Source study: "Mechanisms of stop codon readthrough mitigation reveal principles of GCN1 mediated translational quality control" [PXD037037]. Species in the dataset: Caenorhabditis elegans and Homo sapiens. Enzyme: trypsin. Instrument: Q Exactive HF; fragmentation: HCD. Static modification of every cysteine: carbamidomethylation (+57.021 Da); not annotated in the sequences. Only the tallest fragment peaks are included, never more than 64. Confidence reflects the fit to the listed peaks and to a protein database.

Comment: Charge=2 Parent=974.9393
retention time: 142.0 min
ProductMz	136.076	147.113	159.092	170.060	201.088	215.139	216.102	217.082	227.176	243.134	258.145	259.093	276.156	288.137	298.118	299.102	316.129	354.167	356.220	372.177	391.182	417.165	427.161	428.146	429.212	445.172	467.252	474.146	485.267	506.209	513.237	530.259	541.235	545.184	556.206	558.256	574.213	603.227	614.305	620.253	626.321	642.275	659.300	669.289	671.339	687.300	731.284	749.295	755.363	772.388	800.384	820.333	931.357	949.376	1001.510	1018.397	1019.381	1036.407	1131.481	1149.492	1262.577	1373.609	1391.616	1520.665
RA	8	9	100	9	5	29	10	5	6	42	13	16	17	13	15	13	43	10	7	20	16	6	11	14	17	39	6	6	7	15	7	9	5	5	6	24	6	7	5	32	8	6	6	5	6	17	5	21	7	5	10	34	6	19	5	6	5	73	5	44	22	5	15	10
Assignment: LEWEELLSEAENDDEK
Probability correct: 99%
Next best: -
Modifications: none; Molecular formula: C83H125N19O35; Calculated monoisotopic mass: 1947.8585 Da; Precursor error: +2.8 ppm; Explained intensity: 87%; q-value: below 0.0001; Source protein: SPARC (ost-1, P34714); Neutral mass: 1947.864 Da; Residues the ladder does not order: L1-E2
Peaks accounted for:
147.113  y(1)
159.092  Imm-W
201.088  EA internal
215.139  a(2)
217.082  SE internal
227.176  LL internal
243.134  b(2)
258.145  y(2)-H2O
259.093  EE internal
276.156  y(2)
288.137  EW-CO internal
298.118  EW-H2O internal
316.129  EW internal
354.167  EEL-H2O internal
356.220  ELL internal
372.177  EEL internal
391.182  y(3)
417.165  SEAE internal
427.161  EWE-H2O internal
429.212  b(3)
445.172  EWE internal
474.146  ENDD internal
506.209  y(4)
530.259  a(4)
558.256  b(4)
574.213  EWEE internal
603.227  y(5)-NH3
620.253  y(5)
659.300  a(5)
669.289  b(5)-H2O
687.300  b(5)
731.284  y(6)-H2O
749.295  y(6)
772.388  a(6)
800.384  b(6)
820.333  y(7)
931.357  y(8)-H2O
949.376  y(8)
1018.397  y(9)-H2O
1019.381  y(9)-NH3
1036.407  y(9)
1131.481  y(10)-H2O
1149.492  y(10)
1262.577  y(11)
1373.609  y(12)-H2O
1391.616  y(12)
1520.665  y(13)